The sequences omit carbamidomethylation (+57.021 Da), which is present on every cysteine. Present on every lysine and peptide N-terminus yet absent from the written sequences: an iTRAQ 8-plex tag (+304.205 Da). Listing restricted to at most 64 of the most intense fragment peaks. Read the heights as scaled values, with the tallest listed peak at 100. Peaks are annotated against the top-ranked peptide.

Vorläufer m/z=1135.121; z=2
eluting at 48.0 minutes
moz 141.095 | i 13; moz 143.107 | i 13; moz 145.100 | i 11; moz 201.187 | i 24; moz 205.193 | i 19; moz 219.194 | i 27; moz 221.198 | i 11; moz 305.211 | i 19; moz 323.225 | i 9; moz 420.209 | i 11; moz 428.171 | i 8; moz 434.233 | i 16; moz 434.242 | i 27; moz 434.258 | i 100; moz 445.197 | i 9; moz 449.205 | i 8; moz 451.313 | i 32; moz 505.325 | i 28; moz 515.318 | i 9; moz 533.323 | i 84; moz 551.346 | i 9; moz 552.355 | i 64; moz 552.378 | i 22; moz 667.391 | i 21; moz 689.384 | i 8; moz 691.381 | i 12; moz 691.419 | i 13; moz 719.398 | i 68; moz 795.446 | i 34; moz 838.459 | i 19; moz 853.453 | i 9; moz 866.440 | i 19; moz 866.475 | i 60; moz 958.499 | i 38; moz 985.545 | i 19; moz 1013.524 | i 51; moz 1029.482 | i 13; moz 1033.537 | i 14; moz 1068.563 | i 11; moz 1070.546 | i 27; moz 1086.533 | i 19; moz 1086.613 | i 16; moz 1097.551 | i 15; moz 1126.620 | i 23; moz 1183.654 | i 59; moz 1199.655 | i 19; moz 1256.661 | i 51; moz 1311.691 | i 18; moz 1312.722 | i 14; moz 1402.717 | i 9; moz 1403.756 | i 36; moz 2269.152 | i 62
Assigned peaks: 451.313 -> y1 +K, 552.355 -> y2 +T, 667.391 -> y3 +D, 795.446 -> y4 +Q, 958.499 -> y5 +Y, 1199.655 -> y7 +LQ, 1256.661 -> y8 +G, 1403.756 -> y9 +F, 434.258 -> b1 +E, 533.323 -> b2 +V, 719.398 -> b3 +W, 866.475 -> b4 +F, 1013.524 -> b5 +F, 1070.546 -> b6 +G, 1183.654 -> b7 +L, 1311.691 -> b8 +Q, 1068.563 -> y6-H2O, 515.318 -> b2-H2O, 505.325 -> a2, 691.419 -> a3, 985.545 -> a5, 305.211 -> cleaved tag
Call: EVWFFGLQYQDTK - very likely, 90%
Chemical formula: C94[13C]14H157N23[15N]2O28
Monoisotopic mass: 2268.2040 Da
Share of listed intensity explained: 64%
Bonds covered: 12 of 12
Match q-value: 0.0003
Protein: FERM domain-containing protein (MSN, A0ABI7X2K5)
Protein's organism: Felis catus
Order not shown by the fragments: none

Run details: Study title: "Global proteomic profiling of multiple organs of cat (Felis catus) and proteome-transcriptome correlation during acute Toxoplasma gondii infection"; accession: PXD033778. Organism: Felis catus. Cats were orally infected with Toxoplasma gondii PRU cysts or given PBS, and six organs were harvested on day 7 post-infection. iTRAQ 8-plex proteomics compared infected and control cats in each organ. Proteolytic enzyme: trypsin. Mass spectrometer used: TripleTOF 5600.